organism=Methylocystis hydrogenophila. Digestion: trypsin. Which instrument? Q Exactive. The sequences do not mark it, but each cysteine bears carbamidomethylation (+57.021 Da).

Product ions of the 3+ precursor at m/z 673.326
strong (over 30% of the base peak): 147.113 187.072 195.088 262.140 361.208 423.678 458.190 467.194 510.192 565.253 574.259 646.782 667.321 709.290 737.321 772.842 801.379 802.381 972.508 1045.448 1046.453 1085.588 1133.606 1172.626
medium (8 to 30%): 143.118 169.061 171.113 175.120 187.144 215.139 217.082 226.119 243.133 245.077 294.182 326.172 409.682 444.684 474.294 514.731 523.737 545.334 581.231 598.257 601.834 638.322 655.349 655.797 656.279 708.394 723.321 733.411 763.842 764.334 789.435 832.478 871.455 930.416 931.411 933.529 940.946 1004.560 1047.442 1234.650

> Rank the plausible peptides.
{"HGEADAQHSLTYYAIVDK": "99%"}

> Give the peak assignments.
b7: 709.290
b14^2: 772.842
y2: 262.140
b9^2: 467.194
b8^2: 423.678
b13^2: 737.321
y1: 147.113
y10: 1172.626
y8: 972.508
y3: 361.208
b9-18^2: 458.190
int GE: 187.072
b12-18^2: 646.782
precursor-18^3: 667.321
b11-18^2: 565.253
b5: 510.192
y9: 1085.588
b11^2: 574.259
b2: 195.088
y11^2: 655.349
b12^2: 655.797
b10-18^2: 514.731
y7: 871.455
b6: 581.231
b14-18^2: 763.842
int LT-28: 187.144
int LT: 215.139
b14-17^2: 764.334
y5: 545.334
y17^2: 940.946
y6: 708.394
int GE-18: 169.061
b10^2: 523.737
y4: 474.294

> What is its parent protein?
RluA family pseudouridine synthase (F7D13_06420, A0ABX6EFX8, Methylocystis rosea), residues 228 to 245 (shared; other genes: 1).

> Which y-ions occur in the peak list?
y1, y2, y3, y4, y5, y6, y7, y8, y9, y10, y11 and y17.

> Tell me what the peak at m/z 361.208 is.
At m/z 361.208: y3, corresponding to the last 3 residues (VDK), charge 1+.